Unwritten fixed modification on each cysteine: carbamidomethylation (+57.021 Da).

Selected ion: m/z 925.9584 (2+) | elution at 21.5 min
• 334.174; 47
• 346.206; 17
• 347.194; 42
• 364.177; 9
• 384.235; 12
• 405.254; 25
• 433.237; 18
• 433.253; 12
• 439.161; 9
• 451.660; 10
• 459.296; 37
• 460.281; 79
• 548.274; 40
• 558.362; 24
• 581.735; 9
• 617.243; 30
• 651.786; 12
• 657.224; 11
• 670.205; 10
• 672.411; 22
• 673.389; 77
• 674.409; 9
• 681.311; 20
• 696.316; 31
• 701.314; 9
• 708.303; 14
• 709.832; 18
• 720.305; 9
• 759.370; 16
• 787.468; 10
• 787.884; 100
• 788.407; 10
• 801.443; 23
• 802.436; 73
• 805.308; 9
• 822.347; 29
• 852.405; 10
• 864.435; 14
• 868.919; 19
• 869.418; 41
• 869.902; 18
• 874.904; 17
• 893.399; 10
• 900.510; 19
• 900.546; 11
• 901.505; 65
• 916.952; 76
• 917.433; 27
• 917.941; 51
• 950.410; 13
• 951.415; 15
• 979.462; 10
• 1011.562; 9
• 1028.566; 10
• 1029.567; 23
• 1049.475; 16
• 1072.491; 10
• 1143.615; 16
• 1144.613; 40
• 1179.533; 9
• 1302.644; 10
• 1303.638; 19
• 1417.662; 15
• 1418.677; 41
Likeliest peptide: LYGVDCNQVEN(deam)VLQAK 80% / LYGVDCNQVENVLQ(deam)AK 15%
Too few site-determining ions to place the modification firmly.
Fragment ions (first sequence): y14^2 787.884; y6 673.389; parent-H2O^2 916.952; y7 802.436; y8 901.505; parent-NH3^2 iso1 917.941; b3 334.174; y15^2 869.418; y12 1418.677; b5 548.274; y4 459.296; b7 822.347; parent-NH3^2 917.433; a4 405.254; y5 558.362; y9 1029.567; y11 1303.638; b4 433.237; y12^2 709.832; y3 346.206; y13^2 759.370; b9 1049.475; y10 1143.615; b8 iso1 951.415; b6 708.303; b8 950.410; y9-H2O 1011.562; y12-NH3^2 701.314; b7-NH3 805.308

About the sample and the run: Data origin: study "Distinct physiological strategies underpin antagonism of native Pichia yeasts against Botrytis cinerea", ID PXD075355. The study's record names Pichia kudriavzevii and Pichia kluyveri. Conditions of this sample: material: cells from culture; treatment: mono-culture. The digesting enzyme was trypsin. Acquisition instrument: timsTOF Pro.